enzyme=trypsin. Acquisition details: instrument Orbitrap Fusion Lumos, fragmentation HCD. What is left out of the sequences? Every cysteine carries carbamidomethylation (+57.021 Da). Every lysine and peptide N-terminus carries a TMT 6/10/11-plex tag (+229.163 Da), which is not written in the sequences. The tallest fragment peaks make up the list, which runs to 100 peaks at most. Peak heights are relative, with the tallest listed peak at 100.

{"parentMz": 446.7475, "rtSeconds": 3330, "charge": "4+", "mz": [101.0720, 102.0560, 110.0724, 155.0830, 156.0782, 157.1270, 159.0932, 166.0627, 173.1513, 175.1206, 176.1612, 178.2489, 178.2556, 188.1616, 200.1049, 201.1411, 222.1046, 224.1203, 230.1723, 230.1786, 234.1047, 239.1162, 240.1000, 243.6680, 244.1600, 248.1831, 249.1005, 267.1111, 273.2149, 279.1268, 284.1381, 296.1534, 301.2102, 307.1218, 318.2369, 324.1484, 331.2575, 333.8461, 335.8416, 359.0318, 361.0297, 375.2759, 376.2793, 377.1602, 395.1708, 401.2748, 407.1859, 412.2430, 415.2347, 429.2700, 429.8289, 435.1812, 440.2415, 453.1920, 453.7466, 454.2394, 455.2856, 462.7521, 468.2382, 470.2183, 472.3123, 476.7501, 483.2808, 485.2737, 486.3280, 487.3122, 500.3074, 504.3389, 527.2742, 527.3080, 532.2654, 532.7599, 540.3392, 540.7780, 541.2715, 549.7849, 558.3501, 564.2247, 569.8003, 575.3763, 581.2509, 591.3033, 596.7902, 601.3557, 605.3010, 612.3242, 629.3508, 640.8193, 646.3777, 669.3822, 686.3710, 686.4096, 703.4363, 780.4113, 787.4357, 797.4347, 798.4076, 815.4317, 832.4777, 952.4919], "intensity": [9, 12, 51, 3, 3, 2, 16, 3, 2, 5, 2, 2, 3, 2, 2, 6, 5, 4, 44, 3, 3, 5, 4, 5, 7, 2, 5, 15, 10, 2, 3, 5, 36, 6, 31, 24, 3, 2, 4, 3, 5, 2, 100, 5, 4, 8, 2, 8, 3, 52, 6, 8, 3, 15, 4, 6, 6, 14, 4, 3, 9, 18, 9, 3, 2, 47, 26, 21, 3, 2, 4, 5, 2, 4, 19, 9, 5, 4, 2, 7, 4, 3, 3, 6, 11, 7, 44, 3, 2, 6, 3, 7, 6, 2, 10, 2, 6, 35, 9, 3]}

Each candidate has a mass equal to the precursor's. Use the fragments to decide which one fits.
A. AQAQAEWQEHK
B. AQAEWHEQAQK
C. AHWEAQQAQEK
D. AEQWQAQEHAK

Selected: B, AQAEWHEQAQK. b and y ions that find a matching peak: 4 for A, 16 for B, 6 for C and 2 for D.

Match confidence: 0.99
Peak labels:
376.2793 y1
429.2700 b2
110.0724 H immonium
487.3122 y2-NH3
230.1723 tag ion
629.3508 b4
301.2102 b1
815.4317 b5
500.3074 b3
324.1484 internal WH
504.3389 y2
541.2715 b7++
476.7501 b6++
159.0932 W immonium
267.1111 internal HE
453.1920 internal EWH
102.0560 E immonium
605.3010 b8++
787.4357 a5
273.2149 a1
483.2808 b3-NH3
101.0720 Q immonium
472.3123 a3
832.4777 y5
435.1812 internal EWH-H2O
401.2748 a2
412.2430 b2-NH3
244.1600 y2-NH3++
612.3242 b4-NH3
575.3763 y3
686.4096 y4-NH3
601.3557 a4
798.4076 b5-NH3
703.4363 y4
377.1602 internal HEQ-H2O
249.1005 internal HE-H2O
532.7599 b7-NH3++
558.3501 y3-NH3
239.1162 internal HE-CO
296.1534 internal WH-CO
468.2382 b6-NH3++
581.2509 internal WHEQ
395.1708 internal HEQ
532.2654 b7-H2O++
485.2737 y6++
596.7902 b8-NH3++
952.4919 b6
640.8193 b9++
486.3280 y2-H2O
569.8003 y7-NH3++
200.1049 internal QA